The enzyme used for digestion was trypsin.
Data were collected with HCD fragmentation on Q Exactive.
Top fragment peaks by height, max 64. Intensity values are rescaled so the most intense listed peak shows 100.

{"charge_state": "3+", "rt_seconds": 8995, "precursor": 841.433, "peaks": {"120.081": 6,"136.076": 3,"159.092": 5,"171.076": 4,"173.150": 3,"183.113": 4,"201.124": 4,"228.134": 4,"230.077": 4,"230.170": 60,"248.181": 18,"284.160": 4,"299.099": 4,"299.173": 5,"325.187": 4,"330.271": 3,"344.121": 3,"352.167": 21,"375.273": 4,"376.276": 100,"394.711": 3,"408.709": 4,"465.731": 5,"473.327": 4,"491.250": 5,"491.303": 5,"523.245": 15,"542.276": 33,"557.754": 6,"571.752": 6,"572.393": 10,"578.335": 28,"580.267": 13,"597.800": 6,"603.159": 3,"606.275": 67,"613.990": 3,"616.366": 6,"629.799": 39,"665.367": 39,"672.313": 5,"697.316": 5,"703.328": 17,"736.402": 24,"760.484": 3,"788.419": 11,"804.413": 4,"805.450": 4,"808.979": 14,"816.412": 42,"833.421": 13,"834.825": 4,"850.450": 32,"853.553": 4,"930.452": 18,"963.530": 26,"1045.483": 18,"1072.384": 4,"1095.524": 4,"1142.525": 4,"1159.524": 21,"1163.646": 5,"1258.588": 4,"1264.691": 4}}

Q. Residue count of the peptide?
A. It contains 19 residues.

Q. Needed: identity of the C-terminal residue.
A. That is lysine (K).

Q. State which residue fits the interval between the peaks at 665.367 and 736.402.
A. The peaks are 71.035 apart, matching alanine (A) with residue mass 71.037.

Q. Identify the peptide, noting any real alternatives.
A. [TMT6plex]-NM[Oxidation]DPLNDNVTSLLNASSDK[TMT6plex]
Estimated confidence: 0.99

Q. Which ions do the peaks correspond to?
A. internal VT-H2O at 183.113 | internal VT at 201.124 | internal LN at 228.134 | internal ND at 230.077 | cleaved tag at 230.170 | internal LNA at 299.173 | internal PLN at 325.187 | internal NDN at 344.121 | y_1 at 376.276 | b_2 at 491.250 | y_2 at 491.303 | b_3-CH4SO at 542.276 | y_3 at 578.335 | b_3 at 606.275 | y_4 at 665.367 | b_4 at 703.328 | y_5 at 736.402 | a_5 at 788.419 | b_5 at 816.412 | y_6-NH3 at 833.421 | y_6 at 850.450 | b_6 at 930.452 | y_7 at 963.530 | b_7 at 1045.483 | b_8-CH4SO at 1095.524 | b_8 at 1159.524 | y_9 at 1163.646 | b_9 at 1258.588 | y_10 at 1264.691

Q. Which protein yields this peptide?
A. Myosin-11 (MYH11, P35749), residues 595 to 613.

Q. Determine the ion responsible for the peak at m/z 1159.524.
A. The m/z 1159.524 peak is b_8, meaning the first 8 residues (NMDPLNDN), charge 1+.

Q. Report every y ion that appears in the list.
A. y1, y2, y3, y4, y5, y6, y7, y9 and y10.